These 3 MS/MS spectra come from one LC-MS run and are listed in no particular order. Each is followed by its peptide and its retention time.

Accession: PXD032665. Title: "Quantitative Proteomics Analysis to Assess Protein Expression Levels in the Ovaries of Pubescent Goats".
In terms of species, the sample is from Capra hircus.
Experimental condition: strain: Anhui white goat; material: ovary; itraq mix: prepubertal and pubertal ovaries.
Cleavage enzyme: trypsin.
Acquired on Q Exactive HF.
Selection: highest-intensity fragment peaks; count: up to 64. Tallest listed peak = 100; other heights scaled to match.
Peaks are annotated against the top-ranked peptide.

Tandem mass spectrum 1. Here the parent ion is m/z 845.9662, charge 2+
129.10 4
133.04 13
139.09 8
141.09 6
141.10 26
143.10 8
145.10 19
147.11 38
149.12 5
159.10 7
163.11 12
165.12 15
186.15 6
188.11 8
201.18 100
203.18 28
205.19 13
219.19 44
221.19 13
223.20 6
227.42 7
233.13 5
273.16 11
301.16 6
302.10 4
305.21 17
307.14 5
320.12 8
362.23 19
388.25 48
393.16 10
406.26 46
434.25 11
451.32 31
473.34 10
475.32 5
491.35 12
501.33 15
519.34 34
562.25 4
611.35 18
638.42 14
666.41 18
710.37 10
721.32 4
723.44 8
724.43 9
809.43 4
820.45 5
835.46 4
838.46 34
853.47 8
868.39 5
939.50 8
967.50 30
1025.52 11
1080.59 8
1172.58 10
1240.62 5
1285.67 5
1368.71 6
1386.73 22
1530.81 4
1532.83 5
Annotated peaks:
  451.32 y1 +K(+304.21)
  611.35 y2 +C(+57.02)
  724.43 y3 +L
  853.47 y4 +E
  1025.52 y6 +GD
  1172.58 y7 +F
  1285.67 y8 +L
  406.26 b1 +(+304.21)-T
  519.34 b2 +L
  666.41 b3 +F
  723.44 b4 +G
  838.46 b5 +D
  967.50 b6 +E
  1080.59 b7 +L
  1240.62 b8 +C(+57.02)
  835.46 y4-H2O
  501.33 b2-H2O
  820.45 b5-H2O
  491.35 a2
  638.42 a3
  939.50 a6
  302.10 GDE internal
  320.12 FGD internal
  133.04 immonium C(cam)
  305.21 tag ion
Putative peptide: (+304.21)-TLFGDELC(+57.02)K(+304.21) - 99%
Recorded at 42.9 min

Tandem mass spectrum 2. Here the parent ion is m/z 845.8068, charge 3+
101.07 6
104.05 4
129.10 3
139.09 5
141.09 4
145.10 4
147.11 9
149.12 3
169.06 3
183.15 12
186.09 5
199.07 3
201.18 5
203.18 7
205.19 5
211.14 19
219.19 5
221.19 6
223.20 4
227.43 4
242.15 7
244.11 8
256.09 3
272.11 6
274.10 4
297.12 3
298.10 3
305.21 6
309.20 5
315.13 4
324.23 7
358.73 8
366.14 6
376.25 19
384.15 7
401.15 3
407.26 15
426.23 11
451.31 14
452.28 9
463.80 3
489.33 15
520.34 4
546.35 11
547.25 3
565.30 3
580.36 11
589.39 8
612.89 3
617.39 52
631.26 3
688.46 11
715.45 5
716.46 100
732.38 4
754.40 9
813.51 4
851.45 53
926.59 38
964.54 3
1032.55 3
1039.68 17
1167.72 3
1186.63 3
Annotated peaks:
  451.31 y1 +K(+304.21)
  580.36 y2 +E
  754.40 y3 +C(+71.04)
  851.45 y4 +P
  426.23 y4++
  964.54 y5 +I
  376.25 b1 +(+304.21)-A
  489.33 b2 +I
  546.35 b3 +G
  617.39 b4 +A
  716.46 b5 +V
  813.51 b6 +P
  926.59 b7 +L
  1039.68 b8 +I
  1167.72 b9 +Q
  589.39 a4
  688.46 a5
  183.15 PL-CO internal
  186.09 QG internal
  211.14 PL internal
  242.15 IQ internal
  244.11 PC(+71.04)-CO internal
  256.09 GES-H2O internal
  272.11 PC(+71.04) internal
  274.10 GES internal
  315.13 QGE internal
  324.23 PLI internal
  452.28 PLIQ internal
  101.07 immonium Q
  104.05 immonium M
  305.21 tag ion
Putative peptide: (+304.21)-AIGAVPLIQGESMIPC(+71.04)EK(+304.21) - 90%
Recorded at 52.6 min

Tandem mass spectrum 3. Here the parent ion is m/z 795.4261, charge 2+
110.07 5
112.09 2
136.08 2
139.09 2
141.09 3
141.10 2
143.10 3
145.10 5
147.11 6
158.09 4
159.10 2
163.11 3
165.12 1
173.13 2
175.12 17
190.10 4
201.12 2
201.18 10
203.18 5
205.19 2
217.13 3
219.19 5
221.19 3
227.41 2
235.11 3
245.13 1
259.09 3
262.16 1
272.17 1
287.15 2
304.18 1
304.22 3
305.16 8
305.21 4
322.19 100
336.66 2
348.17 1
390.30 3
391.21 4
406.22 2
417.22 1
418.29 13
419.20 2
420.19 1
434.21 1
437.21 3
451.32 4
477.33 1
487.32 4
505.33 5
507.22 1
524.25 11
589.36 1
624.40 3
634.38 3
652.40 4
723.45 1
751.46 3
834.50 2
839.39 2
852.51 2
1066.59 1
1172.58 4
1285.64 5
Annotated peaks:
  175.12 y1 +R
  322.19 y2 +F
  437.21 y3 +N(+0.98)
  524.25 y4 +S
  839.39 y7 +TVD
  418.29 b1 +(+304.21)-L
  505.33 b2 +S
  652.40 b3 +F
  751.46 b4 +V
  852.51 b5 +T
  158.09 y1-NH3
  304.18 y2-H2O
  305.16 y2-NH3
  419.20 y3-H2O
  420.19 y3-NH3
  507.22 y4-NH3
  487.32 b2-H2O
  634.38 b3-H2O
  834.50 b5-H2O
  390.30 a1
  477.33 a2
  624.40 a3
  173.13 VT-CO internal
  201.12 VT internal
  235.11 SF internal
  112.09 immonium R-NH3
Putative peptide: (+304.21)-LSFVTVDSN(+0.98)FR - 99%
Recorded at 51.2 min